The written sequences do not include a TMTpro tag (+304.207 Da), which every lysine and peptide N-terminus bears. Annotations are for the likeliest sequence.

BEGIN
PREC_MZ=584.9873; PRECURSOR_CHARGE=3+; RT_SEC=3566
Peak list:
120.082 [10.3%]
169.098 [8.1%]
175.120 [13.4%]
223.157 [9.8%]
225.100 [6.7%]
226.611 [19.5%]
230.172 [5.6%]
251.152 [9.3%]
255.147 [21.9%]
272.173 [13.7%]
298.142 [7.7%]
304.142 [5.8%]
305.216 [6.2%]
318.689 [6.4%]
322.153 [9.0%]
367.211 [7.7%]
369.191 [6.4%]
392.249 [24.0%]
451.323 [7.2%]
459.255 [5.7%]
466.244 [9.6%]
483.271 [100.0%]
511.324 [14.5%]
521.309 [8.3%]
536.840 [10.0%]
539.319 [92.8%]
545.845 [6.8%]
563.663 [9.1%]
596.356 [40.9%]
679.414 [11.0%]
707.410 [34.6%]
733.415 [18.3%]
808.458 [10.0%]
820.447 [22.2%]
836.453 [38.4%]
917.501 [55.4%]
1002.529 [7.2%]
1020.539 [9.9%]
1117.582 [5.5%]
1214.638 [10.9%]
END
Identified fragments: 120.082 (imm(F)), 169.098 (int PA), 175.120 (y1), 223.157 (int HL-CO), 225.100 (int SH), 251.152 (int HL), 255.147 (y2-NH3), 272.173 (y2), 298.142 (int PAE), 304.142 (int PSH-H2O), 305.216 (whole tag), 322.153 (int PSH), 367.211 (y6++), 369.191 (y3-NH3), 392.249 (b1), 459.255 (y8++), 466.244 (y4-NH3), 483.271 (y4), 511.324 (a2), 521.309 (b2-H2O), 539.319 (b2), 596.356 (y5), 679.414 (a4), 707.410 (b4), 733.415 (y6), 808.458 (a5), 820.447 (y7), 836.453 (b5), 917.501 (y8), 1002.529 (b7-H2O), 1020.539 (b7), 1117.582 (y10), 1214.638 (y11)
Sequence: SFPAEPSHLPNPR
Confidence in the match: 99%
PTMs: only the fixed ones | Calculated mass: 1751.9280 Da | Mass error: +6.9 ppm | Share of listed intensity explained: 91% | Bond coverage: 11 of 12 | Taxon: Mus musculus | Measured neutral mass: 1751.940 Da | Order taken from the database: P10-N11

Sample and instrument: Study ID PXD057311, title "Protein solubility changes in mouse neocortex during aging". This one is from Mus musculus. Recorded for this sample: run type: fraction series; material: neocortex; fraction: basic pH fraction 64. Cleaved with trypsin. Precursors were fragmented using HCD; instrument: Orbitrap Exploris 480.